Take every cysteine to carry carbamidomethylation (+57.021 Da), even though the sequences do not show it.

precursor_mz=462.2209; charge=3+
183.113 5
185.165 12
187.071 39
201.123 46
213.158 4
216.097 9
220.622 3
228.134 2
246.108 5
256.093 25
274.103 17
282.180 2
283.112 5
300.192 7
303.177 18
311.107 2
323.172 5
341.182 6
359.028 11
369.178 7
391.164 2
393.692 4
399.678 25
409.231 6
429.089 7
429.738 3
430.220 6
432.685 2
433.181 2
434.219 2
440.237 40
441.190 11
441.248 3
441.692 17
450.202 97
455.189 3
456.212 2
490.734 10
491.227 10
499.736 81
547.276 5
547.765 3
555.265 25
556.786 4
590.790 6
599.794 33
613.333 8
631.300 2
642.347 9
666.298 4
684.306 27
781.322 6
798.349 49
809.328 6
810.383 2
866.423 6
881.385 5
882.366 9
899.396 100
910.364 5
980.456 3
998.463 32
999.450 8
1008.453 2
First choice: DASLVTNEDHQR
ID confidence: 0.99
Modified residues: none
Calculated monoisotopic mass: 1383.6379 Da
Mass error: +2.2 ppm
Intensity explained: 86%
Backbone bonds with an ion: 9 of 11
From protein: Centromere protein F (CENPF, P49454)
Residues: 771-782
Protein's organism: Homo sapiens
Neutral mass: 1383.641 Da
Labelled peaks: y2 at 303.177, y3 at 440.237, y3²⁺ at 220.622, y4 at 555.265, y5 at 684.306, y6 at 798.349, y6²⁺ at 399.678, y7 at 899.396, y7²⁺ at 450.202, y8 at 998.463, y8²⁺ at 499.736, y10²⁺ at 599.794, b2 at 187.071, b3 at 274.103, y5-H2O at 666.298, y6-NH3 at 781.322, y6-NH3²⁺ at 391.164, y7-H2O at 881.385, y7-NH3 at 882.366, y7-NH3²⁺ at 441.692, y8-H2O at 980.456, y8-H2O²⁺ at 490.734, y8-NH3²⁺ at 491.227, y9-H2O²⁺ at 547.276, y9-NH3²⁺ at 547.765, y10-H2O²⁺ at 590.790, b3-H2O at 256.093, b4-H2O at 369.178, a3 at 246.108, parent-H2O³⁺ at 456.212, internal-SL-H2O at 183.113, internal-LV-CO at 185.165, internal-SL at 201.123, internal-LV at 213.158, internal-TN at 216.097, internal-SLV-H2O at 282.180, internal-SLV at 300.192

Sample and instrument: Material from Homo sapiens was analysed. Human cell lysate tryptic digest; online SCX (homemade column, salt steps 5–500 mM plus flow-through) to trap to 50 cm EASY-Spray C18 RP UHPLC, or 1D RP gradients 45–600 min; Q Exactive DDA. Recorded for this sample: run type: fraction series; material: cell lysate tryptic digest; method: 2D SCX-RP UHPLC-MS/MS, short gradients; fraction: SCX 20 mM salt step. Enzymatic digestion was performed using trypsin. The fragments were produced by HCD.